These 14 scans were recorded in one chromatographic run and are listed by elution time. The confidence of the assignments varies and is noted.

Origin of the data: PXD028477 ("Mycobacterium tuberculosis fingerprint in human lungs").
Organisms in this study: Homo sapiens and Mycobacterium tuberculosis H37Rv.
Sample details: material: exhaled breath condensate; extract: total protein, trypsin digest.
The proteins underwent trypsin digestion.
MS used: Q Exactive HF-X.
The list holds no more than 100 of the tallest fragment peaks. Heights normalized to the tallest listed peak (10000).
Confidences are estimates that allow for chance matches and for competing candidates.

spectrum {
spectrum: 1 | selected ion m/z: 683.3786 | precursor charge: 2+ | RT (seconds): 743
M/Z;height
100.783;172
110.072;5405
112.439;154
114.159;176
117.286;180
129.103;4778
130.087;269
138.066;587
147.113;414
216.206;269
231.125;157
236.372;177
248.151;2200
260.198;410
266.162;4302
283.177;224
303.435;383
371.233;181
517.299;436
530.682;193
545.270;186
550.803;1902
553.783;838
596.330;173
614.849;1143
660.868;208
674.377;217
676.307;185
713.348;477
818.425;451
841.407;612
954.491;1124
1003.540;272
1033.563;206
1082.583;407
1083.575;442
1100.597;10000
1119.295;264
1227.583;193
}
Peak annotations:
mz,ion
147.113,y1
260.198,y2
517.299,y4
818.425,y7
1003.540,y8
1100.597,y9
550.803,y9 2+
614.849,y10 2+
266.162,b2
553.783,b9 2+
129.103,y1-H2O
130.087,y1-NH3
371.233,y3-NH3
1082.583,y9-H2O
1083.575,y9-NH3
248.151,b2-H2O
545.270,b9-NH3 2+
674.377,p-H2O 2+
283.177,int PK(cam)
713.348,int PK(cam)ATEE
110.072,Imm-H
Matches:
* HKPK(cam)ATEEQLK [75%]

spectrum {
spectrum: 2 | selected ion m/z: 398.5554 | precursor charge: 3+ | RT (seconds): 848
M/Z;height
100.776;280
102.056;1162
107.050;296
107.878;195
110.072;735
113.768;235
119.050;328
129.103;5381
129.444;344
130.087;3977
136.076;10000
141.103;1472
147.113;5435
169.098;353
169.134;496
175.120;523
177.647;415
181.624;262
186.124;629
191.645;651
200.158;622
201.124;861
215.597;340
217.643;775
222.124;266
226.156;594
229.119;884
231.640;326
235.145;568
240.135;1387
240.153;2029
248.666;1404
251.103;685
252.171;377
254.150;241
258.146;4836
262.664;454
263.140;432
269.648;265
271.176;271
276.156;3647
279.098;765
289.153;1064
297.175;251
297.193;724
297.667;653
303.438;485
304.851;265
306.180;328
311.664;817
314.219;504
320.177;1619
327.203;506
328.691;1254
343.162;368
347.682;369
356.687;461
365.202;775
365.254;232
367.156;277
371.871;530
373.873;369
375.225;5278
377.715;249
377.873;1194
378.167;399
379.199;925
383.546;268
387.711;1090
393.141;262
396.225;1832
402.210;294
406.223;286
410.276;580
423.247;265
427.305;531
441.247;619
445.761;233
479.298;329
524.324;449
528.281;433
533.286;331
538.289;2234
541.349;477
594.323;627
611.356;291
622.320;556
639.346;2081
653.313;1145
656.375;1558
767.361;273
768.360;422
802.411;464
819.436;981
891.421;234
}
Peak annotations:
mz,ion
147.113,y1
276.156,y2
375.225,y3
538.289,y4
269.648,y4 2+
653.313,y5
767.361,y6
314.219,b2
427.305,b3
541.349,b4
271.176,b4 2+
656.375,b5
328.691,b5 2+
819.436,b6
129.103,y1-H2O
130.087,y1-NH3
258.146,y2-H2O
297.193,b2-NH3
410.276,b3-NH3
524.324,b4-NH3
262.664,b4-NH3 2+
639.346,b5-NH3
320.177,b5-NH3 2+
802.411,b6-NH3
201.124,int VE-CO
229.119,int VE
235.145,int YV-CO
251.103,int DY-CO
263.140,int YV
279.098,int DY
343.162,int IND
378.167,int DYV
393.141,int NDY
102.056,Imm-E
136.076,Imm-Y
Matches:
* K(cam)KINDYVEK [60%]
* KK(cam)INDYVEK [10%]
Too few site-determining ions to place the modification firmly.

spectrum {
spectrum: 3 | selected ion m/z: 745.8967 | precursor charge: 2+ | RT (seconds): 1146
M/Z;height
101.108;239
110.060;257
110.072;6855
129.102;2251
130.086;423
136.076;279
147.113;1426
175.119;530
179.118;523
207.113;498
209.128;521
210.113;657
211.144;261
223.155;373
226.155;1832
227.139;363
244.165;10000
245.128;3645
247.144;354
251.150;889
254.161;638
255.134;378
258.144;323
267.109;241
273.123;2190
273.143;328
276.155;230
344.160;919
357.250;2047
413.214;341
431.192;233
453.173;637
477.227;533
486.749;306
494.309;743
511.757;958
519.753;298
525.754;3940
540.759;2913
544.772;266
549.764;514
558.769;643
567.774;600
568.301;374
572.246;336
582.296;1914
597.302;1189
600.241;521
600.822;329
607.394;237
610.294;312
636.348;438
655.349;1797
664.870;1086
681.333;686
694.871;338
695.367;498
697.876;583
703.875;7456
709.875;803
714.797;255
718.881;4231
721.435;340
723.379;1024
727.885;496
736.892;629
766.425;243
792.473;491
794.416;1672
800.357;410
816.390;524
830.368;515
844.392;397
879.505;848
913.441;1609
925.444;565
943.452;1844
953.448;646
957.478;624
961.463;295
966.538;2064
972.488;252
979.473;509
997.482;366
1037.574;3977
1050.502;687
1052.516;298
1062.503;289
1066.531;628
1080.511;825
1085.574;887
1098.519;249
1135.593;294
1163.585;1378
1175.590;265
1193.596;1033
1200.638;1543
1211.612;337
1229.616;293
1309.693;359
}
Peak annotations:
mz,ion
147.113,y1
244.165,y2
357.250,y3
494.309,y4
607.394,y5
721.435,y6
792.473,y7
879.505,y8
966.538,y9
1037.574,y10
1200.638,y11
600.822,y11 2+
997.482,b8
567.774,b9 2+
129.102,y1-H2O
130.086,y1-NH3
226.155,y2-H2O
227.139,y2-NH3
979.473,b8-H2O
558.769,b9-H2O 2+
1229.616,b10-H2O
736.892,p-H2O 2+
101.108,Imm-K
110.072,Imm-H
136.076,Imm-Y
Matches:
* K(hex)YASSANLHLPK [90%]
Mods: a hexose on K1
Bonds covered: 11 of 11

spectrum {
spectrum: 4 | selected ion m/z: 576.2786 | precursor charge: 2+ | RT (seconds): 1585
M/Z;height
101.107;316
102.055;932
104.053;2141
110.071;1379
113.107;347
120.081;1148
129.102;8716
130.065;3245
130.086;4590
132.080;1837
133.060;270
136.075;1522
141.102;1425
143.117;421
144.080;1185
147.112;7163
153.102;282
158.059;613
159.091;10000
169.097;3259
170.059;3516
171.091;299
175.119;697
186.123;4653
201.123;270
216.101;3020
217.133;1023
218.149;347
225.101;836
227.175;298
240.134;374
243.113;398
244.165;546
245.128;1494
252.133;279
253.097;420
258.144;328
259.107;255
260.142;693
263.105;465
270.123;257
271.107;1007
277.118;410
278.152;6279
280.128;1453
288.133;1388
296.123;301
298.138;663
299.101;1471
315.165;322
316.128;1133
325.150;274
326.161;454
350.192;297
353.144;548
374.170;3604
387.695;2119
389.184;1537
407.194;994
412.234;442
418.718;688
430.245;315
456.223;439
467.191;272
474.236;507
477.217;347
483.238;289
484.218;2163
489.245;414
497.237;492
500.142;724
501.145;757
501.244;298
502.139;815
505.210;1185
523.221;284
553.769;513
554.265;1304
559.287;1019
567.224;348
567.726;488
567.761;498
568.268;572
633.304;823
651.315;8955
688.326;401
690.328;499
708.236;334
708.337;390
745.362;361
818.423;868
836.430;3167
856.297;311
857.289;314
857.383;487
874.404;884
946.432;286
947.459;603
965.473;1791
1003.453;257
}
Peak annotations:
mz,ion
147.112,y1
278.152,y2
407.194,y3
554.265,y4
651.315,y5
326.161,y5 2+
836.430,y6
418.718,y6 2+
965.473,y7
483.238,y7 2+
316.128,b2
501.244,b3
745.362,b5
874.404,b6
129.102,y1-H2O
130.086,y1-NH3
260.142,y2-H2O
389.184,y3-H2O
633.304,y5-H2O
818.423,y6-H2O
947.459,y7-H2O
474.236,y7-H2O 2+
484.218,b3-NH3
857.383,b6-NH3
288.133,a2
567.761,p-NH3 2+
217.133,int PF-CO
245.128,int PF
259.107,int FE-H2O
277.118,int FE
315.165,int EK(cam)
374.170,int PFE
430.245,int K(cam)PF
505.210,int PFEM
559.287,int EK(cam)PF
101.107,Imm-K
102.055,Imm-E
104.053,Imm-M
120.081,Imm-F
159.091,Imm-W
568.268,p-NH3 2+ M+1
Matches:
* WEK(cam)PFEMK [75%]

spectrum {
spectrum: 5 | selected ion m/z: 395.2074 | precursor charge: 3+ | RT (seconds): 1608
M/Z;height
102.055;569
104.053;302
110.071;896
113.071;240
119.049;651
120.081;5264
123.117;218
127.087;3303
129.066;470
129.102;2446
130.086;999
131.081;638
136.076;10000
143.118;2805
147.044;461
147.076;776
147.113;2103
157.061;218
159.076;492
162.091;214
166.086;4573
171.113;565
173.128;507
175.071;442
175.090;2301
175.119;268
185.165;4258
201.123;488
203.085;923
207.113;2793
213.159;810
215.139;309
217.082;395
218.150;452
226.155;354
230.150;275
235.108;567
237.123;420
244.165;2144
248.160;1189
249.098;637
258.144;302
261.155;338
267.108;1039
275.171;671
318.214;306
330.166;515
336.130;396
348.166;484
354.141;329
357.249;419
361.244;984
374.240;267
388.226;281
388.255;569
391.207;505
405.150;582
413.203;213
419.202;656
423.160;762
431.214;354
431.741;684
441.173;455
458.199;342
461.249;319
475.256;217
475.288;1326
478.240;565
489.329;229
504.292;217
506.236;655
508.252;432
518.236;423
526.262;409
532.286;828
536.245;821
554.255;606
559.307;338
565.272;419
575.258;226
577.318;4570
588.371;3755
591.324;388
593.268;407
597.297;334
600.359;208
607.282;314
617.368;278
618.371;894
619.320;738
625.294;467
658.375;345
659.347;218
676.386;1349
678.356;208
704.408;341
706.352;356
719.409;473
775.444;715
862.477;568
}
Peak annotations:
mz,ion
147.113,y1
244.165,y2
357.249,y3
704.408,y6
775.444,y7
388.226,y7 2+
862.477,y8
431.741,y8 2+
475.256,y9 2+
235.108,b2
129.102,y1-H2O
130.086,y1-NH3
226.155,y2-H2O
207.113,a2
348.166,int N(-nh3)LH
419.202,int AN(-nh3)LH
461.249,int N(-nh3)LHL
110.071,Imm-H
136.076,Imm-Y
Matches:
* YASSAN(-nh3)LHLPK [70%]

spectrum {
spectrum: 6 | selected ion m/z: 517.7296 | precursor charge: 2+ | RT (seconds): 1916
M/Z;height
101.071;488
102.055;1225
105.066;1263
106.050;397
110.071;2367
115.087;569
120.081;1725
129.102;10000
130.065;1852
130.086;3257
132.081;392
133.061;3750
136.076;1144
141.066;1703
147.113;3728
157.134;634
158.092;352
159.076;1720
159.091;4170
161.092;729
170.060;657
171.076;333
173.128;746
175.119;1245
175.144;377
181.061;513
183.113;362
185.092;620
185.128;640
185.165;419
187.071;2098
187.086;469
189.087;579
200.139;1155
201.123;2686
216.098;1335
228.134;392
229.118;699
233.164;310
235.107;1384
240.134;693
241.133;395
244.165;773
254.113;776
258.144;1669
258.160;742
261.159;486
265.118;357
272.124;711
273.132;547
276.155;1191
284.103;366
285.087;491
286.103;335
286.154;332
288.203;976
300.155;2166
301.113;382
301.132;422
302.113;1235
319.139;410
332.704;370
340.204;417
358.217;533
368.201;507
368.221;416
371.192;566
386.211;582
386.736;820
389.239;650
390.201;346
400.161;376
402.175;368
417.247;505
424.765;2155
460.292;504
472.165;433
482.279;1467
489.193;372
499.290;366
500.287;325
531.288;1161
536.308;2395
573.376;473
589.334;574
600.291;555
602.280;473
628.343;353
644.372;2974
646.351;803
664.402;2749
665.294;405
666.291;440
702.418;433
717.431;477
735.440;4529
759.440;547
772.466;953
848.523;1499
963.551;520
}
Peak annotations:
mz,ion
133.061,y1
319.139,y2
189.087,b2
489.193,b5
602.280,b6
301.132,y2-H2O
302.113,y2-NH3
171.076,b2-H2O
286.103,b3-H2O
472.165,b5-NH3
161.092,a2
159.091,Imm-W
Matches:
* TSDANINWN [80%]

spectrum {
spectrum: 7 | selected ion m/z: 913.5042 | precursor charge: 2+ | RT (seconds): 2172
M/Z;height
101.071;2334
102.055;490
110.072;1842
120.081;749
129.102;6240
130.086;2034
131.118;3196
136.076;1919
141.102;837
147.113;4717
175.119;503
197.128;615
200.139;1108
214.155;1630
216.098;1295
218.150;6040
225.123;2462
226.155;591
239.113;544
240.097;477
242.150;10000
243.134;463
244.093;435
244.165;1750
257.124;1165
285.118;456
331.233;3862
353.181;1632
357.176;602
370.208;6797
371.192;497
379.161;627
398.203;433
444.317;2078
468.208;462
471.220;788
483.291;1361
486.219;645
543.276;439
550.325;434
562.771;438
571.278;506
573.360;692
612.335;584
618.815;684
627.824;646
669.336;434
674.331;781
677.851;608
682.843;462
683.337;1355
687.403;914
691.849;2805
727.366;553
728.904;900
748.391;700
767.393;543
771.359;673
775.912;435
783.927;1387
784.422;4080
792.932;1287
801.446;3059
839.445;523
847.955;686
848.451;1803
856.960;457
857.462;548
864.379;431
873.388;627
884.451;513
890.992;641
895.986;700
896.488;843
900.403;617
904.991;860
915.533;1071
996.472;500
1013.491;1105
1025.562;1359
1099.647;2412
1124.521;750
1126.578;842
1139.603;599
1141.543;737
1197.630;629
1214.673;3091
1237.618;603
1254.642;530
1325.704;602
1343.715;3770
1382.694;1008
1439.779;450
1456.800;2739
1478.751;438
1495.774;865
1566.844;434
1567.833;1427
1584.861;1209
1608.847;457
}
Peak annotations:
mz,ion
147.113,y1
218.150,y2
331.233,y3
444.317,y4
573.360,y5
687.403,y6
801.446,y7
1099.647,y9
550.325,y9 2+
1214.673,y10
1343.715,y11
1456.800,y12
728.904,y12 2+
1584.861,y13
792.932,y13 2+
856.960,y14 2+
242.150,b2
370.208,b3
483.291,b4
612.335,b5
727.366,b6
1025.562,b8
1139.603,b9
1382.694,b11
691.849,b11 2+
1495.774,b12
748.391,b12 2+
1608.847,b13
129.102,y1-H2O
130.086,y1-NH3
200.139,y2-H2O
784.422,y7-NH3
1325.704,y11-H2O
1439.779,y12-NH3
1566.844,y13-H2O
1567.833,y13-NH3
783.927,y13-H2O 2+
847.955,y14-H2O 2+
848.451,y14-NH3 2+
225.123,b2-NH3
353.181,b3-NH3
618.815,b10-NH3 2+
682.843,b11-H2O 2+
683.337,b11-NH3 2+
1478.751,b12-NH3
214.155,a2
904.991,p-NH3 2+
216.098,int NE-CO
243.134,int LE
244.093,int NE
257.124,int QQ
357.176,int NEL
371.192,int QLE
471.220,int LNNE
486.219,int QLED
543.276,int LEDK(cam)
101.071,Imm-Q
102.055,Imm-E
857.462,y14 2+ M+1
Matches:
* LQQLEDK(cam)LNNELLAK [75%]

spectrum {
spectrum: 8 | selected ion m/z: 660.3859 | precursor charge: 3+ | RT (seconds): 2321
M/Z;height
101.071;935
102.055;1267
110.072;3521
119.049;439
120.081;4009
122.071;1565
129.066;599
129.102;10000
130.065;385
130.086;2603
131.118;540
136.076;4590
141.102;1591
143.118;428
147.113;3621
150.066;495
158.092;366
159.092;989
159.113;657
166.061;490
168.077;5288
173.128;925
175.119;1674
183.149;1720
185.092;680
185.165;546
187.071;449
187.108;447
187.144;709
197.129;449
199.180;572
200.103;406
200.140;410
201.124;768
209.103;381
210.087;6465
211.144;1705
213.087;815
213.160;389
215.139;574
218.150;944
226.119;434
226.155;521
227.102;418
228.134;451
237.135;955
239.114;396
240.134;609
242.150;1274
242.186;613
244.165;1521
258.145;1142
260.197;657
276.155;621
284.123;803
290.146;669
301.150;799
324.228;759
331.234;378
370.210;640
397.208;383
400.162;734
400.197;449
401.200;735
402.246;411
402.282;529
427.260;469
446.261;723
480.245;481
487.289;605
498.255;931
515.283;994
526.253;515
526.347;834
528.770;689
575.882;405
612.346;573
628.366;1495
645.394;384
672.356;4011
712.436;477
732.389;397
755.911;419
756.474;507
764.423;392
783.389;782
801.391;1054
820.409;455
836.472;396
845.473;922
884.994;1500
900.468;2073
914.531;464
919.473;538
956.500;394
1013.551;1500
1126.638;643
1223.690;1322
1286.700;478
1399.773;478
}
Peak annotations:
mz,ion
147.113,y1
276.155,y2
446.261,y4
672.356,y6
801.391,y7
401.200,y7 2+
900.468,y8
1013.551,y9
1126.638,y10
1223.690,y11
612.346,y11 2+
301.150,b2
515.283,b4
258.145,b4 2+
628.366,b5
427.260,b7 2+
129.102,y1-H2O
130.086,y1-NH3
783.389,y7-H2O
284.123,b2-NH3
498.255,b4-NH3
645.394,b11-H2O 2+
487.289,a4
324.228,int PLL
397.208,int PEGL
526.253,int PEGLE
102.055,Imm-E
Matches:
* K(cam)DTIIKPLLVEPEGLEK [35%]
* KD(cam)TIIKPLLVEPEGLEK [35%]
Too few site-determining ions to place the modification firmly.

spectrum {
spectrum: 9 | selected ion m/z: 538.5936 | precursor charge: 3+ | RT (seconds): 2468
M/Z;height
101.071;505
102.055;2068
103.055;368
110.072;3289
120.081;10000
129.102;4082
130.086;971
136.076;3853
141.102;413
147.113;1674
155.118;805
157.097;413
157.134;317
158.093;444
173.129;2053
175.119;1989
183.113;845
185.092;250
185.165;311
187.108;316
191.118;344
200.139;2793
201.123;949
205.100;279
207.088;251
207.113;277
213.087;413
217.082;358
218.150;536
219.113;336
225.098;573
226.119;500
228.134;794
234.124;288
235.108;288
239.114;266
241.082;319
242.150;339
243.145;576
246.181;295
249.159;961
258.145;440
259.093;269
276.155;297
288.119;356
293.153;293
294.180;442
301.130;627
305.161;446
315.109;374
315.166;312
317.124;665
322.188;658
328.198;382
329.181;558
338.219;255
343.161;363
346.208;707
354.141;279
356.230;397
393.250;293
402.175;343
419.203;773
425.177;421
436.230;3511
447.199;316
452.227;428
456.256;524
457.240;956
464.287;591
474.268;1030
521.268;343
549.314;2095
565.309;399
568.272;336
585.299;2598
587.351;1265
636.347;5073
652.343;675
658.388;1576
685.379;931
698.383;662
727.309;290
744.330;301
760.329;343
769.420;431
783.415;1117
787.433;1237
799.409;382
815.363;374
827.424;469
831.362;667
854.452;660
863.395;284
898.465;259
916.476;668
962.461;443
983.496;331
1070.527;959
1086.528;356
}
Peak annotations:
mz,ion
175.119,y1
322.188,y2
436.230,y3
549.314,y4
636.347,y5
783.415,y6
854.452,y7
983.496,y8
1070.527,y9
228.134,b2
760.329,b6
831.362,b7
158.093,y1-NH3
305.161,y2-NH3
419.203,y3-NH3
200.139,a2
173.129,int SI-CO
183.113,int SI-H2O
191.118,int AF-CO
201.123,int SI
207.113,int FS-CO
217.082,int SE
219.113,int AF
235.108,int FS
288.119,int SEA
315.166,int SIN
317.124,int YH(ox)
102.055,Imm-E
110.072,Imm-H
120.081,Imm-F
136.076,Imm-Y
Matches:
* NLYH(ox)SEAFSINFR [75%]

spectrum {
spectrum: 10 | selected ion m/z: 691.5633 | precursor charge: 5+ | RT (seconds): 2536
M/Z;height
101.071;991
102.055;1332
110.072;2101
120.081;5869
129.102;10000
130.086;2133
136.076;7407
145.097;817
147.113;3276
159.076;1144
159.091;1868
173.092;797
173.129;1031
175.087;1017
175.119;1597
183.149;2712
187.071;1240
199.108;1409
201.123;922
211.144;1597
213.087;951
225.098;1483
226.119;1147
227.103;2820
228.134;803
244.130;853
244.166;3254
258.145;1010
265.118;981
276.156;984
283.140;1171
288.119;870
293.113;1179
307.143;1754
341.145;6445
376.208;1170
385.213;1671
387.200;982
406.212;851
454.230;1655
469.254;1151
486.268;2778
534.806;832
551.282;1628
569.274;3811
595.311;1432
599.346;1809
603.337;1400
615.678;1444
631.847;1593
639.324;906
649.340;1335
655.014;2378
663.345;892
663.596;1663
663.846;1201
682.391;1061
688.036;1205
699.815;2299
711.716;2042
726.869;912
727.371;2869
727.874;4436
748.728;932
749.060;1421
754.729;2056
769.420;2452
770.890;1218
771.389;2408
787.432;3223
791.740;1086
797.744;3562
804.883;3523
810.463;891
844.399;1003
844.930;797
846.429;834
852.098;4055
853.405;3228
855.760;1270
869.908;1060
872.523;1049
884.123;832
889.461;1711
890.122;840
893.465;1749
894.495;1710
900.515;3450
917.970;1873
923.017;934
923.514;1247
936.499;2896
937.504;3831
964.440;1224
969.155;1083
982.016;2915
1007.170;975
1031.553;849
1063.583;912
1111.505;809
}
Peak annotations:
mz,ion
175.119,y1
534.806,y8 2+
631.847,y9 2+
917.970,y14 2+
982.016,y15 2+
655.014,y15 3+
1031.553,y16 2+
688.036,y16 3+
711.716,y17 3+
754.729,y18 3+
797.744,y19 3+
852.098,y20 3+
387.200,b3
486.268,b4
599.346,b5
787.432,b7
900.515,b8
1063.583,b9
844.930,y13-NH3 2+
682.391,b6-H2O
769.420,b7-H2O
385.213,b7-H2O 2+
872.523,a8
101.071,Imm-Q
102.055,Imm-E
110.072,Imm-H
136.076,Imm-Y
159.091,Imm-W
Matches:
* RTEVLTSLYEEAVKEDNTIH(cam)WTRPQKPR [30%]
* RTEVLTSLYEEAVK(cam)EDNTIHWTRPQKPR [25%]
* RTEVLTSLYEEAVKE(cam)DNTIHWTRPQKPR [5%]
Too few site-determining ions to place the modification firmly.

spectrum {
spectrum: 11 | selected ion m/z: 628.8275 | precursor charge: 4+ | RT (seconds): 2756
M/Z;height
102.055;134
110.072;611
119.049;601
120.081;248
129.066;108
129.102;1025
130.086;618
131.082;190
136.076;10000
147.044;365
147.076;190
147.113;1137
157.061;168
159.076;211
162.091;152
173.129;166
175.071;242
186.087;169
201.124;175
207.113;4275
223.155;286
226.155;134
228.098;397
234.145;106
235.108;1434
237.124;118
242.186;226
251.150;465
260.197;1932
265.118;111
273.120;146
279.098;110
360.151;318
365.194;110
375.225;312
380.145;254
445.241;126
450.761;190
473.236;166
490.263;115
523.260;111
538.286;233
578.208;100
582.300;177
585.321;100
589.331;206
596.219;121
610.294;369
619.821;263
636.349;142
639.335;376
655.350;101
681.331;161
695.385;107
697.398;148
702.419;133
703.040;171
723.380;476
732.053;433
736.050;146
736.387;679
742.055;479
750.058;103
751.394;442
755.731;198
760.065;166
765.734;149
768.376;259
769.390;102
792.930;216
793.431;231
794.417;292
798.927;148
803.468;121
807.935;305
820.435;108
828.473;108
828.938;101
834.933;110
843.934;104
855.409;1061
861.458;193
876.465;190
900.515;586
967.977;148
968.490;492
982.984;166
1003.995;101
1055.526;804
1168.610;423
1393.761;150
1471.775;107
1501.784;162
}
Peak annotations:
mz,ion
147.113,y1
260.197,y2
375.225,y3
538.286,y4
639.335,y5
768.376,y6
855.409,y7
968.490,y8
1055.526,y9
1168.610,y10
760.065,y19 3+
235.108,b2
129.102,y1-H2O
130.086,y1-NH3
242.186,y2-H2O
820.435,b14-H2O 2+
207.113,a2
131.082,int AS-CO
147.076,int SS-CO
157.061,int SS-H2O
159.076,int AS
173.129,int LS-CO
175.071,int SS
186.087,int AN
201.124,int LS
223.155,int LH-CO
237.124,int TY-CO
251.150,int LH
265.118,int TY
273.120,int SAN
279.098,int YD
360.151,int SSAN
365.194,int NLH
380.145,int TYD
102.055,Imm-E
110.072,Imm-H
136.076,Imm-Y
Matches:
* YASSANLHLPK(hex)LSISETYDLK [50%]

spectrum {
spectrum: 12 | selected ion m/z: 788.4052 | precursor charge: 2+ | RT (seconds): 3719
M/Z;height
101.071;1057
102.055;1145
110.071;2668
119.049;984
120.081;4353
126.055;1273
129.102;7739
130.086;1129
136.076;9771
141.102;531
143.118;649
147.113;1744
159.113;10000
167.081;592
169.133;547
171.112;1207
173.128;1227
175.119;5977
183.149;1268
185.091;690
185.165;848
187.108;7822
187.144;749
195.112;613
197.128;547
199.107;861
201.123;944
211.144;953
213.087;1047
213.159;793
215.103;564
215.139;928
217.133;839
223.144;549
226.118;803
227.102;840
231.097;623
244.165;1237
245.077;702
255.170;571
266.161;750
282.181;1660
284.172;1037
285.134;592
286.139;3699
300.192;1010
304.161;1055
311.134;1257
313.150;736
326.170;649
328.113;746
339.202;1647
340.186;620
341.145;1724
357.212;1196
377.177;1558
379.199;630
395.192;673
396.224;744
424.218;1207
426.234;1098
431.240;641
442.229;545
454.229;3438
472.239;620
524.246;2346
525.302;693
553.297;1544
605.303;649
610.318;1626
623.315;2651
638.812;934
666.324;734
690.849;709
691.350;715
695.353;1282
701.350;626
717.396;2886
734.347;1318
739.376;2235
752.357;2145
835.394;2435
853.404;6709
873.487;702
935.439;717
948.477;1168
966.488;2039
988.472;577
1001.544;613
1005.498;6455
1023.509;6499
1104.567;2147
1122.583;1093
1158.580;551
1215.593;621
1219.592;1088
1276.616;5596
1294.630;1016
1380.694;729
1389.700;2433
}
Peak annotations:
mz,ion
175.119,y1
377.177,y3
524.246,y4
623.315,y5
752.357,y6
835.394,y7
948.477,y8
1005.498,y9
1104.567,y10
1219.592,y11
1276.616,y12
638.812,y12 2+
1389.700,y13
695.353,y13 2+
187.108,b2
300.192,b3
357.212,b4
472.239,b5
605.303,y5-H2O
734.347,y6-H2O
988.472,y9-NH3
282.181,b3-H2O
339.202,b4-H2O
454.229,b5-H2O
553.297,b6-H2O
610.318,b7-H2O
159.113,a2
143.118,int LG-CO
169.133,int IT(-h2o)-CO
171.112,int LG
185.091,int T(-h2o)E-CO
185.165,int VL-CO
197.128,int IT(-h2o)
213.087,int T(-h2o)E
213.159,int VL
215.103,int DV
286.139,int LGD
326.170,int IT(-h2o)E
102.055,Imm-E
120.081,Imm-F
Matches:
* SVLGDVGIT(-h2o)EVFSDR [20%]
* SVLGD(-h2o)VGITEVFSDR [10%]
Too few site-determining ions to place the modification firmly.

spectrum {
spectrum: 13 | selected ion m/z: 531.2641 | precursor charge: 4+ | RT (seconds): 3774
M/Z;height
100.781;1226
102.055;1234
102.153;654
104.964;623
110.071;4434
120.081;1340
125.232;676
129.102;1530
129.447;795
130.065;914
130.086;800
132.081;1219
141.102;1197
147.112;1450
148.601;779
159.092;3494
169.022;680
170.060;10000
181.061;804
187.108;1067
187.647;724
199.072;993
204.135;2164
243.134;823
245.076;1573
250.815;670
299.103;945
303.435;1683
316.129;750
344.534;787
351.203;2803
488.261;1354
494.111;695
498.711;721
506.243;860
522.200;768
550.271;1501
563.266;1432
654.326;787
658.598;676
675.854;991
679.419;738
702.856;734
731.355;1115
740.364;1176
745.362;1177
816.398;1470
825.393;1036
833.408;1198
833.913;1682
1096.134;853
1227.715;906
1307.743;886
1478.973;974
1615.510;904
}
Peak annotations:
mz,ion
147.112,y1
204.135,y2
351.203,y3
488.261,y4
745.362,y6
816.398,y7
675.854,y11 2+
740.364,y12 2+
833.408,y13 2+
245.076,b2
129.102,y1-H2O
130.086,y1-NH3
187.108,y2-NH3
731.355,y12-H2O 2+
102.055,a1
110.071,Imm-H
120.081,Imm-F
159.092,Imm-W
833.913,y13 2+ M+1
Matches:
* EDVIWELLNH(cam)AQEHFGK [65%]

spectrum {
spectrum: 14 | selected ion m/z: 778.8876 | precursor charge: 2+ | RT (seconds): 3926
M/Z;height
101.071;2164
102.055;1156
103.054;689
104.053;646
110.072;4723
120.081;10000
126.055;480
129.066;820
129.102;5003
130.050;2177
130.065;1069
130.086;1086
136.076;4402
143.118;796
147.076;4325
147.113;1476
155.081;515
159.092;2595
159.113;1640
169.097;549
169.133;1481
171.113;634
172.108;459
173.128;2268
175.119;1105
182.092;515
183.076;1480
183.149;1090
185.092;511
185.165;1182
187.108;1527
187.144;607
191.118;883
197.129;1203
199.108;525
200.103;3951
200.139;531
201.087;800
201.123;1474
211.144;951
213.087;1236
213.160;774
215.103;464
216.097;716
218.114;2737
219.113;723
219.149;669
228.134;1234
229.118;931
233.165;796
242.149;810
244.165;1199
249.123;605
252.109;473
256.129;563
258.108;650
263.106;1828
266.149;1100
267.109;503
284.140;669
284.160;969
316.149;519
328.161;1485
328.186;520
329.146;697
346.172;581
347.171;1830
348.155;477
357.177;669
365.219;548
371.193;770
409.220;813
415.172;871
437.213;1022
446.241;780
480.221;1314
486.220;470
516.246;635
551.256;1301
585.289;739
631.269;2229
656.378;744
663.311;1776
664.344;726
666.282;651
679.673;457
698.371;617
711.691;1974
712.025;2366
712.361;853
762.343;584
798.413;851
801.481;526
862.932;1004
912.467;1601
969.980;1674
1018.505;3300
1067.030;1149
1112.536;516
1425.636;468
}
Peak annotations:
mz,ion
147.076,y1
218.114,y2
346.172,y3
215.103,b2
328.186,b3
585.289,b5
698.371,b6
1112.536,b9
129.066,y1-H2O
130.050,y1-NH3
200.103,y2-H2O
201.087,y2-NH3
328.161,y3-H2O
329.146,y3-NH3
187.108,a2
101.071,Imm-Q
102.055,Imm-E
159.092,Imm-W
Matches:
* VDLQEINNWVQAQ [90%]
Mods: none
Bonds covered: 8 of 12
Peptide ends: one end was not made by the enzyme